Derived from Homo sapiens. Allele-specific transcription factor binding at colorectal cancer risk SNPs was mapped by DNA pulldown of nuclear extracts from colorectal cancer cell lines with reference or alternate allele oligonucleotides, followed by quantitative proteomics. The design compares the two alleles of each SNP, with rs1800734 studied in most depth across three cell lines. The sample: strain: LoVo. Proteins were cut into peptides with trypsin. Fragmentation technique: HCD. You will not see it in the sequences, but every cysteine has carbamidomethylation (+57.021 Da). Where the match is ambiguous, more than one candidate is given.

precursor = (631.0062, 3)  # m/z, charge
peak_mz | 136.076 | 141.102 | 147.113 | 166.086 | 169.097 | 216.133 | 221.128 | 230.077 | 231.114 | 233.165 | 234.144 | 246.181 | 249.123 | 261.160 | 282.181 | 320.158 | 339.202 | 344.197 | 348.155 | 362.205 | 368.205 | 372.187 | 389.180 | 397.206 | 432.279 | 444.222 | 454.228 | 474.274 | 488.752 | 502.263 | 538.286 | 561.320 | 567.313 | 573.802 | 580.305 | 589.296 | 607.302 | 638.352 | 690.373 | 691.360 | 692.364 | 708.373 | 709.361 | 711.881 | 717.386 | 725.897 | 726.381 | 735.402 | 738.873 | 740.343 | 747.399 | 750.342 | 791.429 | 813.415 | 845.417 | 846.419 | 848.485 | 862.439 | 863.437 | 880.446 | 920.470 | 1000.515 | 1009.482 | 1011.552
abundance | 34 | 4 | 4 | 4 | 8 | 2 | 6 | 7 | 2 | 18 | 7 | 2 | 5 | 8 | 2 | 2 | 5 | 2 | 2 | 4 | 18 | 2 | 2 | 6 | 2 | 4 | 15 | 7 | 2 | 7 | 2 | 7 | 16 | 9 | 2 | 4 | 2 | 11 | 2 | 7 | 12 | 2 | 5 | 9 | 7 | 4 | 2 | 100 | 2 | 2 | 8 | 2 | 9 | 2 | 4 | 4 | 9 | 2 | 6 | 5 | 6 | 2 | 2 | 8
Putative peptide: IFTFAEK[Carbamyl]YLPALGYSK
Match probability: 0.95
PTMs: carbamylation on K7
Formula: C92H135N19O24
Monoisotopic mass: 1889.9927 Da
Precursor error: +2.1 ppm
Matched intensity: 72%
Bonds covered: 13 of 15
Source protein: Tyrosine--tRNA ligase, cytoplasmic (YARS1, P54577)
Order not shown by the fragments: I1-F2, F4-A5
Assignments: Imm-Y 136.08 | int PA-28 141.10 | y1 147.11 | int PA 169.10 | y2-18 216.13 | int FT-28 221.13 | int FT-18 231.11 | a2 233.17 | y2 234.14 | int FT 249.12 | b2 261.16 | int LPA 282.18 | int TFA 320.16 | int PALG 339.20 | b3-18 344.20 | int FAE 348.16 | b3 362.21 | y7^2+ 368.21 | int AEK[Carbamyl] 372.19 | y3 397.21 | y4 454.23 | int PALGY 502.26 | y5 567.31 | b5 580.31 | int PALGYS 589.30 | y6 638.35 | b6 709.36 | y7-18 717.39 | y7 735.40 | y8 848.49 | b7-18 862.44 | b7-17 863.44 | b7 880.45 | y9 1011.55